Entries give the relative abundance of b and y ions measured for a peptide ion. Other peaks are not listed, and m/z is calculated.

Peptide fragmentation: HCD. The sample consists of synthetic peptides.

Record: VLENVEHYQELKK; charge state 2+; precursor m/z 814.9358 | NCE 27
MZ 147.113; int 26; annotation y_1,
MZ 213.160; int 41; annotation b_2,
MZ 275.208; int 45; annotation y_2,
MZ 342.202; int 14; annotation b_3,
MZ 388.292; int 27; annotation y_3,
MZ 456.245; int 27; annotation b_4,
MZ 473.261; int 3; annotation y_7++,
MZ 517.334; int 19; annotation y_4,
MZ 555.314; int 21; annotation b_5,
MZ 556.772; int 3; annotation b_9++,
MZ 587.317; int 5; annotation y_9++,
MZ 621.293; int 15; annotation b_10++,
MZ 644.338; int 57; annotation y_10++,
MZ 645.393; int 17; annotation y_5,
MZ 677.836; int 3; annotation b_11++,
MZ 684.356; int 12; annotation b_6,
MZ 708.859; int 100; annotation y_11++,
MZ 741.883; int 10; annotation b_12++,
MZ 765.402; int 59; annotation y_12++,
MZ 808.456; int 38; annotation y_6,
MZ 821.415; int 26; annotation b_7,
MZ 945.515; int 54; annotation y_7,
MZ 984.479; int 20; annotation b_8,
MZ 1074.558; int 78; annotation y_8,
MZ 1112.537; int 18; annotation b_9,
MZ 1173.626; int 26; annotation y_9,
MZ 1241.580; int 49; annotation b_10,
MZ 1287.669; int 26; annotation y_10,
MZ 1354.664; int 70; annotation b_11,
MZ 1416.712; int 33; annotation y_11,
MZ 1482.759; int 15; annotation b_12

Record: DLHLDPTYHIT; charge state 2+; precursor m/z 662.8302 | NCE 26
MZ 229.118; int 5; annotation b_2,
MZ 233.150; int 7; annotation y_2,
MZ 366.177; int 37; annotation b_3,
MZ 370.208; int 11; annotation y_3,
MZ 479.261; int 12; annotation b_4,
MZ 533.272; int 5; annotation y_4,
MZ 546.759; int 100; annotation b_9++,
MZ 548.775; int 43; annotation y_9++,
MZ 594.288; int 28; annotation b_5,
MZ 603.301; int 51; annotation b_10++,
MZ 605.317; int 10; annotation y_10++,
MZ 731.372; int 23; annotation y_6,
MZ 792.389; int 2; annotation b_7,
MZ 846.399; int 14; annotation y_7,
MZ 955.452; int 18; annotation b_8,
MZ 959.483; int 13; annotation y_8,
MZ 1092.511; int 6; annotation b_9,
MZ 1096.542; int 1; annotation y_9

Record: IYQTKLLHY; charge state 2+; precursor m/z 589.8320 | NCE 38
MZ 182.081; int 48; annotation y_1,
MZ 277.155; int 15; annotation b_2,
MZ 319.140; int 100; annotation y_2,
MZ 405.213; int 6; annotation b_3,
MZ 432.224; int 23; annotation y_3,
MZ 451.758; int 7; annotation y_7++,
MZ 499.295; int 2; annotation b_8++,
MZ 506.261; int 3; annotation b_4,
MZ 533.290; int 9; annotation y_8++,
MZ 545.308; int 15; annotation y_4,
MZ 634.356; int 11; annotation b_5,
MZ 673.403; int 11; annotation y_5,
MZ 747.440; int 14; annotation b_6,
MZ 774.451; int 31; annotation y_6,
MZ 860.524; int 2; annotation b_7,
MZ 902.509; int 13; annotation y_7,
MZ 1065.573; int 10; annotation y_8

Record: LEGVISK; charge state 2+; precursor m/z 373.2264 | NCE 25
MZ 147.113; int 4; annotation y_1,
MZ 234.145; int 27; annotation y_2,
MZ 243.134; int 29; annotation b_2,
MZ 300.155; int 3; annotation b_3,
MZ 347.229; int 16; annotation y_3,
MZ 399.224; int 3; annotation b_4,
MZ 446.297; int 3; annotation y_4,
MZ 503.319; int 100; annotation y_5,
MZ 632.361; int 63; annotation y_6

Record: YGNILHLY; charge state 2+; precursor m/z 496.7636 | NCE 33
MZ 182.081; int 24; annotation y_1,
MZ 221.092; int 62; annotation b_2,
MZ 295.165; int 16; annotation y_2,
MZ 335.135; int 47; annotation b_3,
MZ 349.685; int 9; annotation b_6++,
MZ 432.224; int 100; annotation y_3,
MZ 448.219; int 9; annotation b_4,
MZ 545.308; int 41; annotation y_4,
MZ 561.303; int 4; annotation b_5,
MZ 658.392; int 14; annotation y_5,
MZ 698.362; int 18; annotation b_6,
MZ 772.435; int 24; annotation y_6,
MZ 811.446; int 6; annotation b_7,
MZ 829.457; int 75; annotation y_7

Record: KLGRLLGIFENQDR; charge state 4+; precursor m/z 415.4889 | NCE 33
MZ 175.119; int 71; annotation y_1,
MZ 209.606; int 2; annotation y_3++,
MZ 242.186; int 2; annotation b_2,
MZ 266.627; int 2; annotation y_4++,
MZ 284.700; int 3; annotation b_5++,
MZ 290.146; int 45; annotation y_2,
MZ 341.242; int 7; annotation b_6++,
MZ 369.753; int 55; annotation b_7++,
MZ 418.204; int 37; annotation y_3,
MZ 426.295; int 100; annotation b_8++,
MZ 455.309; int 3; annotation b_4,
MZ 473.256; int 1; annotation y_12+++,
MZ 499.829; int 20; annotation b_9++,
MZ 532.247; int 33; annotation y_4,
MZ 564.350; int 5; annotation b_10++,
MZ 568.393; int 2; annotation b_5,
MZ 621.372; int 1; annotation b_11++,
MZ 661.290; int 6; annotation y_5,
MZ 681.477; int 4; annotation b_6,
MZ 738.498; int 26; annotation b_7,
MZ 851.583; int 14; annotation b_8,
MZ 998.651; int 2; annotation b_9

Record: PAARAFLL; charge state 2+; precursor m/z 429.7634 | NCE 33
MZ 132.102; int 26; annotation y_1,
MZ 169.097; int 11; annotation b_2,
MZ 198.621; int 2; annotation b_4++,
MZ 234.140; int 8; annotation b_5++,
MZ 240.134; int 2; annotation b_3,
MZ 245.186; int 8; annotation y_2,
MZ 307.674; int 34; annotation b_6++,
MZ 364.216; int 5; annotation b_7++,
MZ 396.235; int 8; annotation b_4,
MZ 467.272; int 13; annotation b_5,
MZ 614.341; int 81; annotation b_6,
MZ 619.393; int 4; annotation y_5,
MZ 690.430; int 44; annotation y_6,
MZ 727.425; int 26; annotation b_7,
MZ 761.467; int 100; annotation y_7

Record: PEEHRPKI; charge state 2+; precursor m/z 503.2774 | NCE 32
MZ 227.103; int 53; annotation b_2,
MZ 260.197; int 6; annotation y_2,
MZ 325.708; int 8; annotation y_5++,
MZ 356.145; int 19; annotation b_3,
MZ 357.250; int 16; annotation y_3,
MZ 390.230; int 15; annotation y_6++,
MZ 437.730; int 40; annotation b_7++,
MZ 454.751; int 29; annotation y_7++,
MZ 493.204; int 6; annotation b_4,
MZ 513.351; int 26; annotation y_4,
MZ 649.305; int 20; annotation b_5,
MZ 650.410; int 61; annotation y_5,
MZ 779.452; int 100; annotation y_6,
MZ 908.495; int 83; annotation y_7

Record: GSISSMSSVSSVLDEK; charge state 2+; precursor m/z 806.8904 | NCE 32
MZ 145.061; int 3; annotation b_2,
MZ 147.113; int 19; annotation y_1,
MZ 258.145; int 34; annotation b_3,
MZ 276.155; int 37; annotation y_2,
MZ 345.177; int 31; annotation b_4,
MZ 391.182; int 50; annotation y_3,
MZ 504.266; int 68; annotation y_4,
MZ 563.249; int 4; annotation b_6,
MZ 603.335; int 27; annotation y_5,
MZ 690.367; int 39; annotation y_6,
MZ 777.399; int 98; annotation y_7,
MZ 876.467; int 37; annotation y_8,
MZ 963.499; int 68; annotation y_9,
MZ 1050.531; int 100; annotation y_10,
MZ 1181.572; int 38; annotation y_11,
MZ 1268.604; int 42; annotation y_12,
MZ 1355.636; int 43; annotation y_13

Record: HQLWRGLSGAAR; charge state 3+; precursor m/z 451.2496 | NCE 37
MZ 175.119; int 50; annotation y_1,
MZ 246.156; int 4; annotation y_2,
MZ 266.125; int 20; annotation b_2,
MZ 316.180; int 3; annotation y_7++,
MZ 317.193; int 4; annotation y_3,
MZ 361.198; int 11; annotation b_5++,
MZ 374.215; int 16; annotation y_4,
MZ 379.209; int 6; annotation b_3,
MZ 389.709; int 2; annotation b_6++,
MZ 394.230; int 7; annotation y_8++,
MZ 446.251; int 1; annotation b_7++,
MZ 461.247; int 33; annotation y_5,
MZ 487.270; int 21; annotation y_9++,
MZ 489.767; int 1; annotation b_8++,
MZ 518.278; int 4; annotation b_9++,
MZ 543.812; int 74; annotation y_10++,
MZ 553.796; int 2; annotation b_10++,
MZ 565.288; int 3; annotation b_4,
MZ 574.331; int 9; annotation y_6,
MZ 607.841; int 100; annotation y_11++,
MZ 631.352; int 50; annotation y_7

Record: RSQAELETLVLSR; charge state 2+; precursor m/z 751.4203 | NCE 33
MZ 175.119; int 100; annotation y_1,
MZ 244.140; int 10; annotation b_2,
MZ 262.151; int 15; annotation y_2,
MZ 372.199; int 5; annotation b_3,
MZ 375.235; int 13; annotation y_3,
MZ 407.706; int 5; annotation b_7++,
MZ 443.236; int 5; annotation b_4,
MZ 458.230; int 21; annotation b_8++,
MZ 474.303; int 8; annotation y_4,
MZ 514.772; int 8; annotation b_9++,
MZ 564.306; int 10; annotation b_10++,
MZ 572.279; int 36; annotation b_5,
MZ 587.388; int 5; annotation y_5,
MZ 620.848; int 3; annotation b_11++,
MZ 685.363; int 13; annotation b_6,
MZ 688.435; int 41; annotation y_6,
MZ 814.405; int 41; annotation b_7,
MZ 817.478; int 13; annotation y_7,
MZ 915.453; int 33; annotation b_8,
MZ 930.562; int 33; annotation y_8,
MZ 1028.537; int 49; annotation b_9,
MZ 1059.604; int 13; annotation y_9,
MZ 1127.605; int 41; annotation b_10,
MZ 1130.642; int 18; annotation y_10,
MZ 1240.690; int 21; annotation b_11,
MZ 1258.700; int 13; annotation y_11,
MZ 1327.722; int 23; annotation b_12,
MZ 1345.732; int 51; annotation y_12

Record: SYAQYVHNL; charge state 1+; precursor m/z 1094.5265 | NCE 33
MZ 246.145; int 12; annotation y_2,
MZ 251.103; int 19; annotation b_2,
MZ 322.140; int 16; annotation b_3,
MZ 383.204; int 100; annotation y_3,
MZ 450.198; int 27; annotation b_4,
MZ 482.272; int 16; annotation y_4,
MZ 613.262; int 36; annotation b_5,
MZ 645.336; int 8; annotation y_5,
MZ 712.330; int 14; annotation b_6,
MZ 773.394; int 3; annotation y_6,
MZ 844.431; int 5; annotation y_7,
MZ 849.389; int 25; annotation b_7,
MZ 963.432; int 14; annotation b_8